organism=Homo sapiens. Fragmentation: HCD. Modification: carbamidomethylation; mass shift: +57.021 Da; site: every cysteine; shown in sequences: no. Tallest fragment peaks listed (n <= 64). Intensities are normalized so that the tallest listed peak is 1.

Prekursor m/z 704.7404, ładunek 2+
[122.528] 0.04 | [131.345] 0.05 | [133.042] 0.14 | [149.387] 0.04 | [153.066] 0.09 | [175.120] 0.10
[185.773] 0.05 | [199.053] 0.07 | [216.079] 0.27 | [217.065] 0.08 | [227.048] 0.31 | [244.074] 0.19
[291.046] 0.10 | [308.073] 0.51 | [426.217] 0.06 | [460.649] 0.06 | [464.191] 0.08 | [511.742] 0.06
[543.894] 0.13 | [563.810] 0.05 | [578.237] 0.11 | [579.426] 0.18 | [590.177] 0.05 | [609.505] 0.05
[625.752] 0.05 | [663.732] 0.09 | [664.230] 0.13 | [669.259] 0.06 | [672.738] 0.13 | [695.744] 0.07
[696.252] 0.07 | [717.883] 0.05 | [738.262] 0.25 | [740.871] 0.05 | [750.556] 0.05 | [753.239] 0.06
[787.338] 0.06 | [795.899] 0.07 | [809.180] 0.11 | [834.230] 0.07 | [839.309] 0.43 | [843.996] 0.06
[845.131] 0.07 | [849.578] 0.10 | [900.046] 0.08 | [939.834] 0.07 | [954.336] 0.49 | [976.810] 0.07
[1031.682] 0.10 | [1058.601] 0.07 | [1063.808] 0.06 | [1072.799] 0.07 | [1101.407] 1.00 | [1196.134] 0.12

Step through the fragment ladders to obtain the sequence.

Neutral mass 1407.466 Da (precursor m/z 704.7404, 2+).

y series, reading in from the C-terminus, initial value water plus a proton (19.018):
y1 175.120: +156.102 = R
y3 464.191: +289.071 = a mass that would fit C(+57.02) + E
y4 578.237: +114.046 = N
y5 738.262: +160.025 = C(+57.02)
y6 839.309: +101.047 = T
y7 954.336: +115.027 = D
y8 1101.407: +147.071 = F
End of the y ladder to MH+: 307.07 = a mass that would fit C(+57.02) + M(+15.99)

From these steps alone: {307.07}FDTCN{289.071}R.

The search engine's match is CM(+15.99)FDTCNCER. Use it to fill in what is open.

Gap 307.07 -> C(+57.02)M(+15.99) (307.066)
Gap 289.071 -> C(+57.02)E (289.073)
Whole peptide: calculated 1407.468 Da, measured 1407.466.

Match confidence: near certain
Explained peaks: a1 133.042; y1 175.120; b2-CH4SO 244.074; b2 308.073; y3 464.191; y4 578.237; parent-CH4SO 2+ 672.738; parent-H2O 2+ 695.744; y5 738.262; y6 839.309; y7 954.336; y8 1101.407